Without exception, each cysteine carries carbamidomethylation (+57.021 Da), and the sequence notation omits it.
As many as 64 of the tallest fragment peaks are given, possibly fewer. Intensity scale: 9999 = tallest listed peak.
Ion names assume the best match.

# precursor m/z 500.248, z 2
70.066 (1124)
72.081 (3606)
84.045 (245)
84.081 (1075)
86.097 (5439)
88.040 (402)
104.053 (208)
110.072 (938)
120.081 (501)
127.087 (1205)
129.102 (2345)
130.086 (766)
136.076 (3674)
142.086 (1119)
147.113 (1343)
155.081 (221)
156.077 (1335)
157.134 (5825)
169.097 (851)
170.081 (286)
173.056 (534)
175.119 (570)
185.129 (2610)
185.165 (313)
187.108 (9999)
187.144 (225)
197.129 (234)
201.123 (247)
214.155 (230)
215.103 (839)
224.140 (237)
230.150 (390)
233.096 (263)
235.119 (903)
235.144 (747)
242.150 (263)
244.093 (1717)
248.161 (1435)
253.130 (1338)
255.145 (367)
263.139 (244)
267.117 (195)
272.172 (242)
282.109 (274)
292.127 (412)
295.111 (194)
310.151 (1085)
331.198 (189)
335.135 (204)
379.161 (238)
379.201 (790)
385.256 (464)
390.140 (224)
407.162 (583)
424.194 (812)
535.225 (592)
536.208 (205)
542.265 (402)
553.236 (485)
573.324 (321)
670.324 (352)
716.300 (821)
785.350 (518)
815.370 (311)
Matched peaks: 156.077 [y1 +H]; 253.130 [y2 +P]; 310.151 [y3 +G]; 424.194 [y4 +N]; 553.236 [y5 +E]; 716.300 [y6 +Y]; 815.370 [y7 +V]; 185.129 [b2 +AI]; 235.119 [y2-H2O]; 535.225 [y5-H2O]; 536.208 [y5-NH3]; 157.134 [a2]; 127.087 [int GP-CO]; 155.081 [int GP]; 235.144 [int VY-CO]; 244.093 [int EN]; 263.139 [int VY]; 70.066 [imm. P]; 72.081 [imm. V]; 84.045 [imm. E-H2O]; 86.097 [imm. L/I]; 110.072 [imm. H]; 136.076 [imm. Y]
Possible peptides: {"AIVYENGPH": "secure"}
PTMs: none
Formula: C45H66N12O14
Theoretical neutral mass: 998.4821 Da
Source protein: Aerobic glycerol-3-phosphate dehydrogenase (glpD, Q99UH2)
Taxon: Staphylococcus aureus
Measured neutral mass: 998.481 Da

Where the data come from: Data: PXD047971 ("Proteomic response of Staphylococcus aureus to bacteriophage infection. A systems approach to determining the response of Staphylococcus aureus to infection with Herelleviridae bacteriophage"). Taxonomy: Staphylococcus aureus. Sample conditions: strain: SA191REV (sequence type 239); material: cells; medium: LB. The proteins were cleaved with trypsin. Source instrument: Q Exactive HF.